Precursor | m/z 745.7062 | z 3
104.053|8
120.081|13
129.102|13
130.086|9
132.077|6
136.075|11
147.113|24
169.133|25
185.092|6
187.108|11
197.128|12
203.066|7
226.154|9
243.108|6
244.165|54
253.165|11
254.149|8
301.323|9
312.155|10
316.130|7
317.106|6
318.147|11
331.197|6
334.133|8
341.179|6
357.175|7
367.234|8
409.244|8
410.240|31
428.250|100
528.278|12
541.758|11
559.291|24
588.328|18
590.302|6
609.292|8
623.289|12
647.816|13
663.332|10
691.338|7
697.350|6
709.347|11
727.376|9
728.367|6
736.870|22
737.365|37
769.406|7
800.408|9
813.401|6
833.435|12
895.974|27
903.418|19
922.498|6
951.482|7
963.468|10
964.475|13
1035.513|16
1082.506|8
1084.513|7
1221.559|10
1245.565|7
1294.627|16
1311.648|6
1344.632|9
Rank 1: SDNQPGVLIQVYEGERAMTK (prob. 0.85)
Error: -1.5 ppm
Matched intensity: 27%
Cleavages seen: 7 of 19
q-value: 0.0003
Source protein: Heat shock cognate 71 kDa protein (Hspa8, P63017)
Species: Mus musculus
Precursor neutral mass: 2234.097 Da
Termini: one end was not made by the enzyme
What each peak is: 147.113 -> y1, 1084.513 -> y9, 1311.648 -> y11, 769.406 -> y13++, 895.974 -> y16++, 203.066 -> b2, 317.106 -> b3, 129.102 -> y1-H2O, 130.086 -> y1-NH3, 588.328 -> y5-H2O, 903.418 -> y8-H2O, 1294.627 -> y11-NH3, 647.816 -> y11-NH3++, 951.482 -> y17-NH3++, 1035.513 -> b10-NH3, 254.149 -> PGV internal, 367.234 -> PGVL internal, 104.053 -> imm(M), 136.075 -> imm(Y)

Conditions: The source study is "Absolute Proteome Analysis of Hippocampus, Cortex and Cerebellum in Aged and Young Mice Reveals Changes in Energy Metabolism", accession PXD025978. Source species: Mus musculus. enzyme=trypsin. MS2 spectra: HCD, acquired on Q Exactive HF.